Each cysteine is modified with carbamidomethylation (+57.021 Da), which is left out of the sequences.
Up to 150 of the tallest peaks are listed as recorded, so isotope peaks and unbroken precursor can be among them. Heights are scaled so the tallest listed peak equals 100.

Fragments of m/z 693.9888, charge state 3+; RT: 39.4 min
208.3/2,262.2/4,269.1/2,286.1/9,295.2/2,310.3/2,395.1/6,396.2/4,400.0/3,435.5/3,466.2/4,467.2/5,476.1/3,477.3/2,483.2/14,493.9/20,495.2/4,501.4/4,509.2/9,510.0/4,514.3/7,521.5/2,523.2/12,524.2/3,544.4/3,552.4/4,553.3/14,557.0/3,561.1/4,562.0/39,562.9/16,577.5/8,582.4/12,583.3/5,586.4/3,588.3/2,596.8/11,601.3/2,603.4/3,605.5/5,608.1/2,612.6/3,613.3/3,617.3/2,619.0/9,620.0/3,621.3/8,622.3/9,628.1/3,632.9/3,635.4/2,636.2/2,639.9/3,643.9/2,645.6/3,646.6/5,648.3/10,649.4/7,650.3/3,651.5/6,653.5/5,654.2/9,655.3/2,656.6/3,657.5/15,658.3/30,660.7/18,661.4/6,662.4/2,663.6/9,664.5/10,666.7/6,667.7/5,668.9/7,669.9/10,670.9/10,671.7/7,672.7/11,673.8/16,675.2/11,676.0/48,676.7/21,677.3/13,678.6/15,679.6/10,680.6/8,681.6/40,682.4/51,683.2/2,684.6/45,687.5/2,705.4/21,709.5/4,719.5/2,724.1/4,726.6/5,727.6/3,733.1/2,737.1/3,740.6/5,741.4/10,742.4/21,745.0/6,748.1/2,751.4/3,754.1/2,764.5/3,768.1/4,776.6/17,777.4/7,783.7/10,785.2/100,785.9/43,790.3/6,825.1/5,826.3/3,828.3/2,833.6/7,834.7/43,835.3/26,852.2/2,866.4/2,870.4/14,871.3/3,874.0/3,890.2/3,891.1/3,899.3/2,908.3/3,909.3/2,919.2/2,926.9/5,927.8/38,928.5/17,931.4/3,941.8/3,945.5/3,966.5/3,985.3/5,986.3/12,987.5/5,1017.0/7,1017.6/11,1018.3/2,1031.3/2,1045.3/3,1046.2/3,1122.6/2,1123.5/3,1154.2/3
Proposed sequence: QPGEVCGPTHFQCVSTNR(+6.02)
Estimated confidence: 0.99
Also possible: none found
PTMs: a heavy SILAC label on R18; Formula: C79[13C]6H132N28O29S2; Calculated mass: 2078.9358 Da; Error: +4.2 ppm; Source protein: Basement membrane-specific heparan sulfate proteoglycan core protein (Hspg2, Q05793); Residues whose order the peaks leave open: Q1-P2, G3-E4, P8-H10, S15-T16, N17-R18
Peak annotations: 785.2 (y13^2), 834.7 (y14^2), 927.8 (y16^2), 705.4 (y12^2), 676.7 (y11^2), 742.4 (y6), 483.2 (y4), 870.4 (y7), 523.2 (b10-H2O^2), 582.4 (y5), 1017.6 (y8), 596.8 (b11-H2O^2), 669.9 (b12^2), 654.2 (b6-NH3), 509.2 (y8^2), 583.3 (y5 M+1), 871.3 (y7 M+1), 655.3 (b6-NH3 M+1), 295.2 (y2)

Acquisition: Taxonomy: Mus musculus. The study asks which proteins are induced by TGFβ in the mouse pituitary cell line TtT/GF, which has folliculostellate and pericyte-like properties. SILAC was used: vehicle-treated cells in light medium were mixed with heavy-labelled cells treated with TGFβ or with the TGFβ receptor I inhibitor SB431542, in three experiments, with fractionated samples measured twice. The sample: strain: TtT/GF; material: cultured cells; silac mix: vehicle (light) and SB431542 TGFβ receptor I inhibitor (heavy); fraction: fraction 14. Peptides were produced with trypsin as the protease. What were the spectra measured on? LTQ Orbitrap. Low-resolution MS/MS; allow 0.5 m/z on fragment masses.